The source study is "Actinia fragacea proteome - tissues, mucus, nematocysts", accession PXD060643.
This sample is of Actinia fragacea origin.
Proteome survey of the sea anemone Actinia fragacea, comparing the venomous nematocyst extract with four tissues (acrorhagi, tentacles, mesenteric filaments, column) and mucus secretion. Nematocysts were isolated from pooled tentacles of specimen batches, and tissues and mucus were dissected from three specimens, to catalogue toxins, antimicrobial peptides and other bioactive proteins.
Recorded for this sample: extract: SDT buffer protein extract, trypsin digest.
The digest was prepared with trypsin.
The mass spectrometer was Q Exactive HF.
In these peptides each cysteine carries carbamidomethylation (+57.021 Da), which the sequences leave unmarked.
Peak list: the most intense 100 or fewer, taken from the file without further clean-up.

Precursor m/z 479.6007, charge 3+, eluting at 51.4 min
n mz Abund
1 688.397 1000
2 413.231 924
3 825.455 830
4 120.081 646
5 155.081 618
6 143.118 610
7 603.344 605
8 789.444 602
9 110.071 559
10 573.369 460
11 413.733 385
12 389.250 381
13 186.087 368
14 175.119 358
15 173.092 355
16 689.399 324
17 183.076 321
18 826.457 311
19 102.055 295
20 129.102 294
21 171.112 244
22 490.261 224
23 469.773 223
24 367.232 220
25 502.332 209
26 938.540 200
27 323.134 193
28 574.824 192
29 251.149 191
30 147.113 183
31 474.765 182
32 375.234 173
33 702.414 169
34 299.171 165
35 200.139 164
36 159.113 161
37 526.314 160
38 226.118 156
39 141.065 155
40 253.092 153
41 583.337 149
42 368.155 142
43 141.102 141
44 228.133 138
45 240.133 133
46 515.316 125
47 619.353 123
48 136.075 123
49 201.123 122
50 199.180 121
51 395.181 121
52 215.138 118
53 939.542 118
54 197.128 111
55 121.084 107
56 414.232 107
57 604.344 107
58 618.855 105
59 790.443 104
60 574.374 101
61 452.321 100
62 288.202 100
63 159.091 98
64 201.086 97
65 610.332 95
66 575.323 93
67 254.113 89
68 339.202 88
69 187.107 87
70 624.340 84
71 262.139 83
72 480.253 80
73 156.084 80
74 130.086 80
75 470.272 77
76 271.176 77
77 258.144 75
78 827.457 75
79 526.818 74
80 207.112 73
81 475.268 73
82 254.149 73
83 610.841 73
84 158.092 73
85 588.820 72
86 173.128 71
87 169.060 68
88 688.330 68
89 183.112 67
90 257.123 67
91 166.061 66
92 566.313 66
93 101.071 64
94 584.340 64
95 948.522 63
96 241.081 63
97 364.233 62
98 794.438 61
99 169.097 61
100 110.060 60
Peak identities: 175.119: y1 +R | 288.202: y2 +I | 389.250: y3 +T | 502.332: y4 +L | 573.369: y5 +A | 688.397: y6 +D | 825.455: y7 +H | 413.231: y7(2+) | 938.540: y8 +L | 469.773: y8(2+) | 526.314: y9(2+) +L | 583.337: y10(2+) +N | 618.855: y11(2+) +A | 201.086: b2 +EA | 158.092: y1-NH3 | 271.176: y2-NH3 | 574.824: y10-NH3(2+) | 183.076: b2-H2O | 254.113: b3-H2O | 368.155: b4-H2O | 102.055: a1 | 173.092: a2 | 186.087: int. AN | 197.128: int. LT-H2O | 200.139: int. NL-CO | 215.138: int. LT | 228.133: int. NL | 251.149: int. LH | 253.092: int. HD | 257.123: int. AAN | 299.171: int. ANL | 364.233: int. LLH | 110.071: H immonium | 413.733: y7(2+) isotope | 414.232: y7(2+) 2nd isotope | 470.272: y8(2+) isotope | 526.818: y9(2+) isotope | 574.374: y5 isotope | 575.323: y10-NH3(2+) isotope | 619.353: y11(2+) isotope | 689.399: y6 isotope | 826.457: y7 isotope | 827.457: y7 2nd isotope | 939.542: y8 isotope
Assignment: EAANLLHDALTIR (0.99)
Modified residues: none
Chemical formula: C62H105N19O20
Theoretical neutral mass: 1435.7783 Da
Precursor error: +1.4 ppm
Intensity explained: 55%
Bond coverage: 11 of 12
Protein match: Kinesin light chain (LOC116294346, A0A6P8HYQ7)
Observed mass: 1435.780 Da
Order not shown by the fragments: E1-A2